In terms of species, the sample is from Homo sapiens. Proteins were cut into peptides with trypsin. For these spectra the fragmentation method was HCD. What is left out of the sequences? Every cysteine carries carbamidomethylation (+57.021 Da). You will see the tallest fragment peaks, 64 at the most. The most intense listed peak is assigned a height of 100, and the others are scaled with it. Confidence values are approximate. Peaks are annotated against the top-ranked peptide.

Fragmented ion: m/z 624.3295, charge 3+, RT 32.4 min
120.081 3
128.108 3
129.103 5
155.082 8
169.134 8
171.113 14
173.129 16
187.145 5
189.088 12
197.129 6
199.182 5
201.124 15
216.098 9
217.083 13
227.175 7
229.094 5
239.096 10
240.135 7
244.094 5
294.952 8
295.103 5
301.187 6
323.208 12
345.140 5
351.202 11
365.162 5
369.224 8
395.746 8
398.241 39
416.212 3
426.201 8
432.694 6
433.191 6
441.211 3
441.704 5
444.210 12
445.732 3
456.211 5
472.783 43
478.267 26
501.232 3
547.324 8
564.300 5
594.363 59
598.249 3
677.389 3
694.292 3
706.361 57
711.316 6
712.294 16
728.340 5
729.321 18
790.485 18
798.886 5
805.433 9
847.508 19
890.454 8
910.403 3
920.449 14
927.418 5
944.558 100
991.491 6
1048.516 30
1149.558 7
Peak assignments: y3 at 301.187; y4 at 398.241; y6 at 594.363; y8 at 790.485; y8++ at 395.746; y9 at 847.508; y10 at 944.558; y10++ at 472.783; b2 at 217.083; b5 at 501.232; b7 at 729.321; b9 at 927.418; y1-H2O at 129.103; b6-NH3 at 598.249; b7-NH3 at 712.294; a2 at 189.088; internal-PG at 155.082; internal-PV-CO at 169.134; internal-PV at 197.129; internal-NN at 229.094; internal-PGPV at 351.202; internal-PGPVPV at 547.324
Proposed peptide: SQ[+0.9840]GNINNPTPGPVPVPGPK
Probability correct: 70%
Other candidates: SQGN[+0.9840]INNPTPGPVPVPGPK - 30%
Positional isomers that this scan does not fully resolve.
Organism: Homo sapiens